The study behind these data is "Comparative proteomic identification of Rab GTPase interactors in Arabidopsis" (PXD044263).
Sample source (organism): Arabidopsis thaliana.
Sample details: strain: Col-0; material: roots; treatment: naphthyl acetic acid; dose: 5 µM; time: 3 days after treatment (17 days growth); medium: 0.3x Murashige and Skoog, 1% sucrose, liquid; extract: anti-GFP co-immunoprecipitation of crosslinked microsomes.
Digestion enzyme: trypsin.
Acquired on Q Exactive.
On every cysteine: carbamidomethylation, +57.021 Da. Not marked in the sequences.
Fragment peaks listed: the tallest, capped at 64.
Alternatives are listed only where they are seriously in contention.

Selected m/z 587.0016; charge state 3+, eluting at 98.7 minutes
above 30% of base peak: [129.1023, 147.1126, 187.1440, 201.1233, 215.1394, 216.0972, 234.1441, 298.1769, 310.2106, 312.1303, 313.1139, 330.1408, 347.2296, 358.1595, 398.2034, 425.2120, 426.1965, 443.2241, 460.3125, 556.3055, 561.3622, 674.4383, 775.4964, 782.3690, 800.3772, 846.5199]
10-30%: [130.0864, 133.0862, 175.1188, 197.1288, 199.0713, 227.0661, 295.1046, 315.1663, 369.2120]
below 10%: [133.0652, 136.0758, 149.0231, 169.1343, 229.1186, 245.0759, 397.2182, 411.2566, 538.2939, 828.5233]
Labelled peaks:
147.1126,y1 +K
234.1441,y2 +S
347.2296,y3 +L
460.3125,y4 +L
561.3622,y5 +T
674.4383,y6 +L
775.4964,y7 +T
846.5199,y8 +A
216.0972,b2 +QS
330.1408,b3 +N
443.2241,b4 +I
556.3055,b5 +L
800.3772,b7 +ED
129.1023,y1-H2O
130.0864,y1-NH3
828.5233,y8-H2O
199.0713,b2-NH3
312.1303,b3-H2O
313.1139,b3-NH3
425.2120,b4-H2O
426.1965,b4-NH3
538.2939,b5-H2O
782.3690,b7-H2O
187.1440,internal TL-CO
197.1288,internal TL-H2O
201.1233,internal LS
215.1394,internal TL
227.0661,internal ED-H2O
229.1186,internal DL
245.0759,internal ED
315.1663,internal SNI
358.1595,internal LED
ID: QSNILEDLATLTLLSK
Reliability: confident, 99%
Could also be: -
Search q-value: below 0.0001
Order taken from the database: Q1-S2, E6-D7